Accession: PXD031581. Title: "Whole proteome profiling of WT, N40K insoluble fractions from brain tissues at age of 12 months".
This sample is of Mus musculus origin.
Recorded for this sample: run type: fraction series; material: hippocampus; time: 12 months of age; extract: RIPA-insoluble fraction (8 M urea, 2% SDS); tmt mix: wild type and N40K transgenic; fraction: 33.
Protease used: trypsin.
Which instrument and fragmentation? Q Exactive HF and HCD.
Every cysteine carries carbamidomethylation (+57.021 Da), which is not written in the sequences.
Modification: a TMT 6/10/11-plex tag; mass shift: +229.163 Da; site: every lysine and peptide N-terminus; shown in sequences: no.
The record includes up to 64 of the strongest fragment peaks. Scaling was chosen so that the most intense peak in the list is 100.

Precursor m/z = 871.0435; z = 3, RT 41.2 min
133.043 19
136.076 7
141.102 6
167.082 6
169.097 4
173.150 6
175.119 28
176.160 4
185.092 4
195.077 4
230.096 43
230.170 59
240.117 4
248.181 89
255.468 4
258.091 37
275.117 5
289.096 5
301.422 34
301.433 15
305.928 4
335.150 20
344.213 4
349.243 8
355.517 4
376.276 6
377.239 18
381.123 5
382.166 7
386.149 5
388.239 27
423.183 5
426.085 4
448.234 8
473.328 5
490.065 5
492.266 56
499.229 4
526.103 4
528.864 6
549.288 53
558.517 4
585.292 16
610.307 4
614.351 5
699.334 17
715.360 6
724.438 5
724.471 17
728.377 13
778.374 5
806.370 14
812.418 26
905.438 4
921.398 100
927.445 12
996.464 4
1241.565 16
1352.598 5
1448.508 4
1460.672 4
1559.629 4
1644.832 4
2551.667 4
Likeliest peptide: FDGPCDPCQGSM[+15.9949]SDLNHICR
Certainty: 0.99
Alternatives: none
Formula: C102[13C]4H164N31[15N]O37S4; Precursor mass error: +6.3 ppm; Backbone bonds with an ion: 12 of 19; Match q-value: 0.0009; From protein: Agrin (Agrn, A2ASQ1); Residues: 208-227; Taxon: Mus musculus; Observed mass: 2610.109 Da; Residues whose order the peaks leave open: P4-C5, P7-S13
Fragment ions: 175.12 [y1] | 335.15 [y2] | 448.23 [y3] | 585.29 [y4] | 699.33 [y5] | 812.42 [y6] | 927.45 [y7] | 377.24 [b1] | 492.27 [b2] | 549.29 [b3] | 806.37 [b5] | 921.40 [b6] | 996.46 [y8-18] | 499.23 [y8-17^2] | 1241.57 [y11-64] | 349.24 [a1] | 778.37 [a5] | 230.10 [int. PC-28] | 258.09 [int. PC] | 289.10 [int. CQ] | 386.15 [int. PCQ] | 133.04 [imm. C(cam)] | 230.17 [tag ion]